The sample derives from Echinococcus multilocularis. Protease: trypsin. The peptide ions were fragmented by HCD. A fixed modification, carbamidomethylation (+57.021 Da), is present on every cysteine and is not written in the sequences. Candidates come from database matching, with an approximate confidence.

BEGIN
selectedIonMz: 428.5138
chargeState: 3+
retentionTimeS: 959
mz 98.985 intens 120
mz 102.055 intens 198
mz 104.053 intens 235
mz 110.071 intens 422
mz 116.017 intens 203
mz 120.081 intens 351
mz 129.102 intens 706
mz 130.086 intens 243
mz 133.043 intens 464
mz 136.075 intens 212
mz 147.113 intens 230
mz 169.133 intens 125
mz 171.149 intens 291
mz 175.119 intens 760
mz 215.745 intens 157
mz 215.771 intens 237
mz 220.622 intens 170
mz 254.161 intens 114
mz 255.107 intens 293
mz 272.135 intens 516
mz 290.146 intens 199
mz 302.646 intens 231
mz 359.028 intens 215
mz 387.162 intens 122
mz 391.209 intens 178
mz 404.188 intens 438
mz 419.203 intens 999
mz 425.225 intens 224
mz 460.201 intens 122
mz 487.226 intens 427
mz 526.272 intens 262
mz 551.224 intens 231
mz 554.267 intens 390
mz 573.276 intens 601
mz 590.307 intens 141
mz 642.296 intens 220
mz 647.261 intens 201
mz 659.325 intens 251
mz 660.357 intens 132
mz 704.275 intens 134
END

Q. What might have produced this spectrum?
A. DRFPGCM[+15.9949]NDR
How sure: very high

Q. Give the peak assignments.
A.
| m/z | ion |
|---|---|
| 104.053 | Imm-M |
| 120.081 | Imm-F |
| 133.043 | Imm-C(cam) |
| 175.119 | y1 |
| 255.107 | b2-NH3 |
| 272.135 | b2 |
| 290.146 | y2 |
| 387.162 | y3-NH3 |
| 391.209 | a3 |
| 404.188 | y3 |
| 419.203 | b3 |
| 487.226 | y4-CH4SO |
| 551.224 | y4 |
| 573.276 | b5 |
| 647.261 | y5-CH4SO |
| 704.275 | y6-CH4SO |

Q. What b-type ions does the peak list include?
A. b2, b3 and b5.

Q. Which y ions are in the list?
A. y1, y2, y3 and y4.